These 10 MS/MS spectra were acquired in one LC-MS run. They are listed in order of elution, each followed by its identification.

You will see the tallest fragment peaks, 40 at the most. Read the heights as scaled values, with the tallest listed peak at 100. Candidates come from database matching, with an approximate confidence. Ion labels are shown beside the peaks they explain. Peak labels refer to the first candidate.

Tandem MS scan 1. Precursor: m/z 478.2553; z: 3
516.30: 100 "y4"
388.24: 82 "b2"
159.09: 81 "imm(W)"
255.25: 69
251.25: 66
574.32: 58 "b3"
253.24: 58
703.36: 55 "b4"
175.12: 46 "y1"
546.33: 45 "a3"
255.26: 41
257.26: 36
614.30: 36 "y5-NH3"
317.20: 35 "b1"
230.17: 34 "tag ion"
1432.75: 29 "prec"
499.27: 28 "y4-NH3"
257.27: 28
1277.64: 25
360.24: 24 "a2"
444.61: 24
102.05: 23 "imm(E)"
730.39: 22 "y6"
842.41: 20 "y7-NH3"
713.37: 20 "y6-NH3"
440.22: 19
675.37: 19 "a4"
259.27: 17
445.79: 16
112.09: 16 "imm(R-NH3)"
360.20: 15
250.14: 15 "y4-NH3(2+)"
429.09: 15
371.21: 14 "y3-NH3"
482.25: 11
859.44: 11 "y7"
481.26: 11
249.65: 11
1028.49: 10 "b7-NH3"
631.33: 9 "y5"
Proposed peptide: [+229.1629]-SAWEVDQGRR
Estimated confidence: 99%
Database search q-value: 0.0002 | Source protein: Acyl-CoA dehydrogenase medium chain (A0A3Q2EBZ6) | Protein positions: 181-190 | Organism: Cyprinodon variegatus | Observed mass: 1431.744 Da | Order not fixed by the main ion series: Q7-R9

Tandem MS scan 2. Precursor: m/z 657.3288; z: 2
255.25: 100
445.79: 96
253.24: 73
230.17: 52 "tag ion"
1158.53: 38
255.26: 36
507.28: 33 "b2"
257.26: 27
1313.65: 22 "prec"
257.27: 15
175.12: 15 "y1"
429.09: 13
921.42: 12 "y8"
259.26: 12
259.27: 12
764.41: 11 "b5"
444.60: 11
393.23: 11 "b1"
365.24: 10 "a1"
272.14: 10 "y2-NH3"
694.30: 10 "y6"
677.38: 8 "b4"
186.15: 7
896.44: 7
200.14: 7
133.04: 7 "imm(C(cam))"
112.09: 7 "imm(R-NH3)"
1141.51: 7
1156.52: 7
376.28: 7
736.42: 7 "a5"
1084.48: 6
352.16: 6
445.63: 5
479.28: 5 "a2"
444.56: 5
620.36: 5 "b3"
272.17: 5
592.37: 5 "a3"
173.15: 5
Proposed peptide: [+229.1629]-YNIGSC[+57.0215]TNR
Estimated confidence: 99%
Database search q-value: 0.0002 | Source protein: Intelectin 1 (A0A3Q2DX12) | Protein positions: 211-219 | Organism: Cyprinodon variegatus | Observed mass: 1312.643 Da | Order not fixed by the main ion series: C6-N8

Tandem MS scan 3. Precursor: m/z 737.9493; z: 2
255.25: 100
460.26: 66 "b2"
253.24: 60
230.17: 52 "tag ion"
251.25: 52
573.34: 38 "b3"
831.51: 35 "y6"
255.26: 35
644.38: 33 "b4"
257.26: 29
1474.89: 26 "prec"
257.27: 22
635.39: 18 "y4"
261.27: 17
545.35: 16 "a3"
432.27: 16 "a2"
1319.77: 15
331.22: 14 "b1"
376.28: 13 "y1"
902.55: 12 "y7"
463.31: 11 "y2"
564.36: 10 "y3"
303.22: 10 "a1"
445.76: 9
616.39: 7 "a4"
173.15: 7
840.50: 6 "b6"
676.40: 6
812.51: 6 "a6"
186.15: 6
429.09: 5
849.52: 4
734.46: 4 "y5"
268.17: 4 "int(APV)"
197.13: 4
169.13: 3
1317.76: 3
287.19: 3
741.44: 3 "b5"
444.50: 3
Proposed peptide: [+229.1629]-TEIAPVATSK[+229.1629]
Estimated confidence: 99%
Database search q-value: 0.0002 | Observed mass: 1473.884 Da | Order not fixed by the main ion series: none

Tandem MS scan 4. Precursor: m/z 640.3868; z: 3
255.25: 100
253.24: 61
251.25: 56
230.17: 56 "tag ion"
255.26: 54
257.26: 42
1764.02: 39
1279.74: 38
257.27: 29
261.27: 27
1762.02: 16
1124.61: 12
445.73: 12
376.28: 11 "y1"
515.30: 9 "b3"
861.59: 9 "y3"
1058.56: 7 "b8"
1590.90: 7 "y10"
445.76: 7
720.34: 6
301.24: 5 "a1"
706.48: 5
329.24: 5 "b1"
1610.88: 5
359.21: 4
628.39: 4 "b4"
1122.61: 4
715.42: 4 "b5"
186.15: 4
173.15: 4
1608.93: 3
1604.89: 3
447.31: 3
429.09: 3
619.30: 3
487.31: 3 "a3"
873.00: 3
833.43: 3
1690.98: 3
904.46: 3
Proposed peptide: [+229.1629]-VGELSVEDQK[+229.1629]K[+229.1629]
Estimated confidence: 90%
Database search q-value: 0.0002 | Source protein: Sulfite oxidase (A0A3Q2DM92) | Protein positions: 115-125 | Organism: Cyprinodon variegatus | Observed mass: 1918.139 Da | Order not fixed by the main ion series: G2-E3, V6-D8, Q9-K10

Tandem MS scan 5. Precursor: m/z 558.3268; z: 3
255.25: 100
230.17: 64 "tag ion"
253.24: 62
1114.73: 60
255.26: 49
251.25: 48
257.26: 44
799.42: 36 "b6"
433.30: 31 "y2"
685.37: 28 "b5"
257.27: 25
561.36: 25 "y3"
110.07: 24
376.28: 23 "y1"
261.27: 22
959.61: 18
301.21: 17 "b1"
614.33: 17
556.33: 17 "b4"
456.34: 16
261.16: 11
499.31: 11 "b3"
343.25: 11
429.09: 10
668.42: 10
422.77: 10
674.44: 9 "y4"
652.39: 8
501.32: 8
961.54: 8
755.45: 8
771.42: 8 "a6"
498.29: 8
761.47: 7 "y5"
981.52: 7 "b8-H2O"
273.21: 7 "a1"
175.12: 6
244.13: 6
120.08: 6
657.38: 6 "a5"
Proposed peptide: [+229.1629]-APTGENLSLQGK[+229.1629]
Estimated confidence: 99%
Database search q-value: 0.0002 | Source protein: Si:ch211-215k15.4 (A0A3Q2DAQ4) | Protein positions: 170-181 | Organism: Cyprinodon variegatus | Observed mass: 1671.959 Da | Order not fixed by the main ion series: P2-T3

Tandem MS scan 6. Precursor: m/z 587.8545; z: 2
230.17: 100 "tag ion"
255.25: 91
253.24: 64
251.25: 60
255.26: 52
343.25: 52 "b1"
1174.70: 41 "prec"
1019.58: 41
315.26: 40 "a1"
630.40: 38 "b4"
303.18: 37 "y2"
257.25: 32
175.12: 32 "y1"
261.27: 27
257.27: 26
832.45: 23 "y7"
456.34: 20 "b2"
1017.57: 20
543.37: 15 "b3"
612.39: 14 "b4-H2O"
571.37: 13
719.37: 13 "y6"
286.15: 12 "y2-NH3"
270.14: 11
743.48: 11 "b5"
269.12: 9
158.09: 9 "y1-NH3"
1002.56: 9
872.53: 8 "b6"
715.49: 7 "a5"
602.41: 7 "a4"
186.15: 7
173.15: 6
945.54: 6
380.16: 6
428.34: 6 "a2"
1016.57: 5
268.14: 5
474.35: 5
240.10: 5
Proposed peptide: [+229.1629]-IISSIEQR
Estimated confidence: 99%
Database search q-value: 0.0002 | Source protein: 14-3-3 protein epsilon (A0A3Q2CZL3) | Protein positions: 62-69 | Organism: Cyprinodon variegatus | Observed mass: 1173.694 Da | Order not fixed by the main ion series: none

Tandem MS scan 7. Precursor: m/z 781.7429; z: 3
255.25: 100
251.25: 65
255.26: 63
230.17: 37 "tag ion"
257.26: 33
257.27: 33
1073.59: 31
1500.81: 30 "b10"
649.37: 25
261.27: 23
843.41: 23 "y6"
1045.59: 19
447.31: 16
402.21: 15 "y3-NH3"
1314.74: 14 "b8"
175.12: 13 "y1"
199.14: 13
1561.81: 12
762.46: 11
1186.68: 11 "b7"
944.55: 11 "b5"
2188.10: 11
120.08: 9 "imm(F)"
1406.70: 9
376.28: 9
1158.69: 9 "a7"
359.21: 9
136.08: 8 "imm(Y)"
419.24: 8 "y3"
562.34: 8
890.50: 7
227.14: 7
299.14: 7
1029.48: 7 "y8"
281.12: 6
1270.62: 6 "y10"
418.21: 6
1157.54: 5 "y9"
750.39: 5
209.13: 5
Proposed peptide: [+229.1629]-GGK[+229.1629]NEEIQADFNYPFR
Estimated confidence: 90%
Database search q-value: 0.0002 | Source protein: Synaptophysin-like protein 1 (A0A3Q2E4W1) | Protein positions: 57-72 | Organism: Cyprinodon variegatus | Observed mass: 2342.207 Da | Order not fixed by the main ion series: G1-E5, A9-D10, F11-Y13, P14-F15

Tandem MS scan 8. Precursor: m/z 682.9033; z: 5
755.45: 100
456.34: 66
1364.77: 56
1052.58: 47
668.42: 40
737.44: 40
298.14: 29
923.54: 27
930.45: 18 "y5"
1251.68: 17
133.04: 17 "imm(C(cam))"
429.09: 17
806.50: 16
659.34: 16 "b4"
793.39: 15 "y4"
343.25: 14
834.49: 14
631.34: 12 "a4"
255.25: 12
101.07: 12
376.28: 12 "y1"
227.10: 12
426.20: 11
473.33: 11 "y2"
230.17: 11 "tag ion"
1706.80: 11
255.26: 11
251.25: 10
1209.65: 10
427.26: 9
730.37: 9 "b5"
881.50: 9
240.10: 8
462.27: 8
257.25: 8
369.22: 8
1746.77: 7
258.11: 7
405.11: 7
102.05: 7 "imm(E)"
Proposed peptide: [+229.1629]-EGGWAC[+57.0215]C[+57.0215]PLPEAVC[+57.0215]C[+57.0215]EDFIHC[+57.0215]C[+57.0215]PK[+229.1629]
Estimated confidence: 90%
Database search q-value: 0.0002 | Source protein: Granulins domain-containing protein (A0A3Q2D378) | Protein positions: 23-46 | Organism: Cyprinodon variegatus | Observed mass: 3409.480 Da | Order not fixed by the main ion series: E1-W4, C6-I19

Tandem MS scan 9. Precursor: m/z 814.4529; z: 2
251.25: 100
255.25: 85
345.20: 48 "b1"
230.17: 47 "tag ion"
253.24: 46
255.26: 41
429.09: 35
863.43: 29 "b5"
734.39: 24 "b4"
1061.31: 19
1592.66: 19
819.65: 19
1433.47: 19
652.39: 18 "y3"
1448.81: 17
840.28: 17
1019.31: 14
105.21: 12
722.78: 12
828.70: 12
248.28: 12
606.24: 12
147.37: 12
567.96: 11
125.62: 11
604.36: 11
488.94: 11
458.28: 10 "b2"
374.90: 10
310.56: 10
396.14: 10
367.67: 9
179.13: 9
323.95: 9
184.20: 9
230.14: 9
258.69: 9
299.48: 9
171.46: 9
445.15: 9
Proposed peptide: [+229.1629]-DIFEEIFEK[+229.1629]
Estimated confidence: 99%
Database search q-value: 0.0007 | Source protein: Isocitrate dehydrogenase [NADP] (A0A3Q2DA04) | Protein positions: 266-274 | Organism: Cyprinodon variegatus | Observed mass: 1626.891 Da | Order not fixed by the main ion series: F3-E4, F7-K9

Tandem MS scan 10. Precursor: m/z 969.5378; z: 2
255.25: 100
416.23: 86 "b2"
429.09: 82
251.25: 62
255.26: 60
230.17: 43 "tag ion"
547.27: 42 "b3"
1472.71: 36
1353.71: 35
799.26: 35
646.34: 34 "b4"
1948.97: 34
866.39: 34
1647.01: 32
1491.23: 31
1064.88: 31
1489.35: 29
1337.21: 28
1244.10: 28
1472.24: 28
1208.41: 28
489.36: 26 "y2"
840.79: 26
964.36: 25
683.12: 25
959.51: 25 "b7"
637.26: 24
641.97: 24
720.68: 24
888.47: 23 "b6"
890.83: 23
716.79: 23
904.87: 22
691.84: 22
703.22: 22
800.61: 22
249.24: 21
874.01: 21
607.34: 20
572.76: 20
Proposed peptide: [+229.1629]-ADMVIEAVFEDIK[+229.1629]
Estimated confidence: 99%
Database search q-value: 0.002 | Source protein: enoyl-CoA hydratase (A0A3Q2EJ81) | Protein positions: 427-439 | Organism: Cyprinodon variegatus | Observed mass: 1937.061 Da | Order not fixed by the main ion series: A1-D2, I5-E6, V8-D11, I12-K13

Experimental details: Sampled organism(s): Cyprinodon variegatus. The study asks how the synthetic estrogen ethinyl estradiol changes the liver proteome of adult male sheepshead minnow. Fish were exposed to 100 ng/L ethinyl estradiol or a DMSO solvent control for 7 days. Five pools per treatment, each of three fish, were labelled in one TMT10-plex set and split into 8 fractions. The peptides come from proteins digested with trypsin. Note that the instrument was LTQ Orbitrap Elite.